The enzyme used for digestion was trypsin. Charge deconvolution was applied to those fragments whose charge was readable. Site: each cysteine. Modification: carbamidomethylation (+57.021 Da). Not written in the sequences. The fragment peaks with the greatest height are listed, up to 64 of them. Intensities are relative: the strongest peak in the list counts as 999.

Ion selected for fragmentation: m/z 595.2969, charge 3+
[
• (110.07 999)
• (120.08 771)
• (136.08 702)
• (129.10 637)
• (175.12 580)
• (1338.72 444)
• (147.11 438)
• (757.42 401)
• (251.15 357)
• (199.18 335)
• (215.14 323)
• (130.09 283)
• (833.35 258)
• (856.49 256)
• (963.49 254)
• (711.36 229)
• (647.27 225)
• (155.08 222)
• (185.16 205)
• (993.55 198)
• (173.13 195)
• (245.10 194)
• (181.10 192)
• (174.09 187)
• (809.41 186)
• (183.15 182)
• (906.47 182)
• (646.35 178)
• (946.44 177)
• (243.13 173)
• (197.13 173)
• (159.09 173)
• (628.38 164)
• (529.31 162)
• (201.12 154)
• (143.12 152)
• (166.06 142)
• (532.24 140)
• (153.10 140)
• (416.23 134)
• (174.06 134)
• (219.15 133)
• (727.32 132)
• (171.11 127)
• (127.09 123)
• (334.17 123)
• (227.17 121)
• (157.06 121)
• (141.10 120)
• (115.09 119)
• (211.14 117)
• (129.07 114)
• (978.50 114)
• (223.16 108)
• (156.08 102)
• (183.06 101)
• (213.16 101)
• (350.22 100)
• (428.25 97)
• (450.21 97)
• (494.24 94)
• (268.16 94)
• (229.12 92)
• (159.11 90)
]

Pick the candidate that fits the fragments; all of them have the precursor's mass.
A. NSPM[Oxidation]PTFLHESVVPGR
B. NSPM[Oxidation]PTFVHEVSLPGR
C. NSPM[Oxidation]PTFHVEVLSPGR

Answer: C, NSPM[Oxidation]PTFHVEVLSPGR. Looking at matched b and y ions, we get 3 for A, 6 for B and 8 for C.

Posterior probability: 0.99
Peak labels: immonium H = 110.07 | immonium F = 120.08 | a2 = 174.09 | y1 = 175.12 | y4 = 416.23 | y5 = 529.31 | y6 = 628.38 | internal-PM[Oxidation]PTFH = 727.32 | y7 = 757.42 | y8 = 856.49 | y9 = 993.55 | y12 = 1338.72